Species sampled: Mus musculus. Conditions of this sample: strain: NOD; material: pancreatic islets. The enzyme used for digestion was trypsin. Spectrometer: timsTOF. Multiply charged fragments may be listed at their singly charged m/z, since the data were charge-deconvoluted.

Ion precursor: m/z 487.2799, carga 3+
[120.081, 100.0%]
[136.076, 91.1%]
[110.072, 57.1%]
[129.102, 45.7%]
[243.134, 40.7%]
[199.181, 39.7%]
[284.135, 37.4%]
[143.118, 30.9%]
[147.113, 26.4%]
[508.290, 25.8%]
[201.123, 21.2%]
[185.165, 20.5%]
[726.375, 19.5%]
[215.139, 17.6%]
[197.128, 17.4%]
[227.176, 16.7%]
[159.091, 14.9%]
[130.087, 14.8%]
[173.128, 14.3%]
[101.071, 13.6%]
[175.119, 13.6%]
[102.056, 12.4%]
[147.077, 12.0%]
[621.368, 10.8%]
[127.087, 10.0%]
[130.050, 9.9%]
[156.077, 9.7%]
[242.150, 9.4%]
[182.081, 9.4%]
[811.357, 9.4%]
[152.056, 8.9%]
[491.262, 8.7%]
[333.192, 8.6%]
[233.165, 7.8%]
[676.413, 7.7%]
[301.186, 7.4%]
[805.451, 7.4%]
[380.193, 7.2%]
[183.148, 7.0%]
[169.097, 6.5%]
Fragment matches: imm H at 110.072, y(2) at 284.135, b(4) at 508.290, y(6) at 726.375, imm Q at 101.071, imm E at 102.056, y(1) at 147.077, b(5) at 621.368, y(1)-NH3 at 130.050, b(4)-NH3 at 491.262, LEH internal at 380.193
Best candidate: KLEHLITELVHQ [very likely, 90%]
Mods: none
Calculated mass: 1458.8195 Da
Precursor error: -1.1 ppm
Intensity explained: 25%
Bonds covered: 5 of 11
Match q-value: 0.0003
Taxon: Mus musculus
Precursor neutral mass: 1458.818 Da